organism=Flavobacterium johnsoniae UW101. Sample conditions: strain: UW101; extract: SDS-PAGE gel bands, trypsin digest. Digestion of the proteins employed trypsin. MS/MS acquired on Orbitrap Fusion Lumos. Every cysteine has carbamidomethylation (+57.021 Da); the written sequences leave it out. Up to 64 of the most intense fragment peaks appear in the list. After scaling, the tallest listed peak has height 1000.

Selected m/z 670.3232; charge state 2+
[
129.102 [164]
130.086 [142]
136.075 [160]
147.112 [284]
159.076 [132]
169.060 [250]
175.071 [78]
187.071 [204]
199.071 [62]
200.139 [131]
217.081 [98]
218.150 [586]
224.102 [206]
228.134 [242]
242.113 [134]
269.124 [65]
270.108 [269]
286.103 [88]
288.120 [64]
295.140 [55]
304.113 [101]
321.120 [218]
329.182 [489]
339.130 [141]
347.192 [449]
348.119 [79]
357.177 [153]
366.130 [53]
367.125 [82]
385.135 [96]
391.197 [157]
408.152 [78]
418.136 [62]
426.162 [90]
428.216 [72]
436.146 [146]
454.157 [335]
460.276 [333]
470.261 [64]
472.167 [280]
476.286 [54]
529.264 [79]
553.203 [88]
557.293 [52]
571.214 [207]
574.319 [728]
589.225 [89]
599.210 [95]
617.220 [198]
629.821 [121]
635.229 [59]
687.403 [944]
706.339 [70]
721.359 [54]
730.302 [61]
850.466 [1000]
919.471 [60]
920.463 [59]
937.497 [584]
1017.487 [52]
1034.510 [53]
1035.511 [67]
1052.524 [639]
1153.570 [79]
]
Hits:
- EGTN(deam)SYLNIEAK, 99%
Chemical formula: C57H90N14O23
Precursor mass error: +1.1 ppm
Explained intensity: 76%
From protein: Candidate beta-1,3-glucanase Glycoside hydrolase family 16 (Fjoh_4177, A5FC91)
Residues: 90-101
Measured neutral mass: 1338.632 Da
Peak labels:
[
129.102 [164] = y1-H2O
130.086 [142] = y1-NH3
136.075 [160] = Y immonium
147.112 [284] = y1
159.076 [132] = a2
169.060 [250] = b2-H2O
175.071 [78] = unknown
187.071 [204] = b2
199.071 [62] = int(TN(deam)-H2O)
200.139 [131] = y2-H2O
217.081 [98] = int(TN(deam))
218.150 [586] = y2
224.102 [206] = unknown
228.134 [242] = int(LN)
242.113 [134] = unknown
269.124 [65] = unknown
270.108 [269] = b3-H2O
286.103 [88] = int(TN(deam)S-H2O)
288.120 [64] = b3
295.140 [55] = unknown
304.113 [101] = int(TN(deam)S)
321.120 [218] = unknown
329.182 [489] = y3-H2O
339.130 [141] = unknown
347.192 [449] = y3
348.119 [79] = int(N(deam)SY-H2O)
357.177 [153] = int(NIE)
366.130 [53] = int(N(deam)SY)
367.125 [82] = unknown
385.135 [96] = b4-H2O
391.197 [157] = int(YLN)
408.152 [78] = unknown
418.136 [62] = unknown
426.162 [90] = unknown
428.216 [72] = int(NIEA)
436.146 [146] = unknown
454.157 [335] = unknown
460.276 [333] = y4
470.261 [64] = int(LNIE)
472.167 [280] = b5-H2O
476.286 [54] = unknown
529.264 [79] = unknown
553.203 [88] = unknown
557.293 [52] = y5-NH3
571.214 [207] = unknown
574.319 [728] = y5
589.225 [89] = unknown
599.210 [95] = unknown
617.220 [198] = unknown
629.821 [121] = unknown
635.229 [59] = b6-H2O
687.403 [944] = y6
706.339 [70] = unknown
721.359 [54] = unknown
730.302 [61] = unknown
850.466 [1000] = y7
919.471 [60] = unknown
920.463 [59] = y8-NH3
937.497 [584] = y8
1017.487 [52] = unknown
1034.510 [53] = y9-H2O
1035.511 [67] = y9-H2O M+1
1052.524 [639] = y9
1153.570 [79] = y10
]